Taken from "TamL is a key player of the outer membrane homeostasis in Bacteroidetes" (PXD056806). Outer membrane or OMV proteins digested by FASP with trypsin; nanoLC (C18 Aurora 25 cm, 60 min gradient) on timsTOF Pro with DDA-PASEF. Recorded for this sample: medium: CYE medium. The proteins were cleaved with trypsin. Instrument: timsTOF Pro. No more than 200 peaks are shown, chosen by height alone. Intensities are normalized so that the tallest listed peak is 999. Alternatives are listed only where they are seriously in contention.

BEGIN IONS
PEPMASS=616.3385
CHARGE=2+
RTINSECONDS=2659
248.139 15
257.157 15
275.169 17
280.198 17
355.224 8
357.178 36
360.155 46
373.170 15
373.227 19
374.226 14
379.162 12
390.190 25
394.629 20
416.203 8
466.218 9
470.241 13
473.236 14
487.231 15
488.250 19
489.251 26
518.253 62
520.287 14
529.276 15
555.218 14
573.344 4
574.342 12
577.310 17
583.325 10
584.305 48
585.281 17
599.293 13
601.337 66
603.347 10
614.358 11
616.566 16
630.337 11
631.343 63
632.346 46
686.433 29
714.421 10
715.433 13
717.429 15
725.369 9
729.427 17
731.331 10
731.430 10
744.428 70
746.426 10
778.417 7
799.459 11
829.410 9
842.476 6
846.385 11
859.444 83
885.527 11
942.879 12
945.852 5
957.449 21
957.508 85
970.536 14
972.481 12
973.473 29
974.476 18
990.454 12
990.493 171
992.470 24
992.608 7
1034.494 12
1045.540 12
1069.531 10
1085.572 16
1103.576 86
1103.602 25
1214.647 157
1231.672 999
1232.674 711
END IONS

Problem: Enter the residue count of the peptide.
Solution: Number of residues: 10.

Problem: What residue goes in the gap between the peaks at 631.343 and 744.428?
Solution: The observed gap, 113.085, agrees with the residue mass of leucine or isoleucine (L/I), 113.084.

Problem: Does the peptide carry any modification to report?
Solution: None.

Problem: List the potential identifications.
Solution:
* KIMDILQDQK: 99%

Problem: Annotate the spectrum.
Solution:
y2: 275.169
LQD internal: 357.178
y3-NH3: 373.170
b3: 373.227
b4-H2O: 470.241
y8-NH3++: 487.231
b4: 488.250
y4: 518.253
a5: 573.344
b5-H2O: 583.325
b5-NH3: 584.305
b5: 601.337
y5: 631.343
y5 isotope: 632.346
b6: 714.421
y6: 744.428
b7: 842.476
y7: 859.444
b8: 957.508
y8-H2O: 972.481
y8-NH3: 973.473
y8-NH3 isotope: 974.476
y8: 990.493
b9: 1085.572
y9: 1103.576
p: 1231.672
p isotope: 1232.674

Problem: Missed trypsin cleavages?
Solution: It contains 1, located after K1.

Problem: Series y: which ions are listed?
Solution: y2, y4, y5, y6, y7, y8 and y9.

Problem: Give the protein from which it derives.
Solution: Outer membrane transport energization protein ExbD (SAMN05444388_11112, A0A1M5T6Z3), residues 184 to 193; number of other genes with the same peptide: 1.

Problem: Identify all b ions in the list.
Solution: b3, b4, b5, b6, b7, b8 and b9.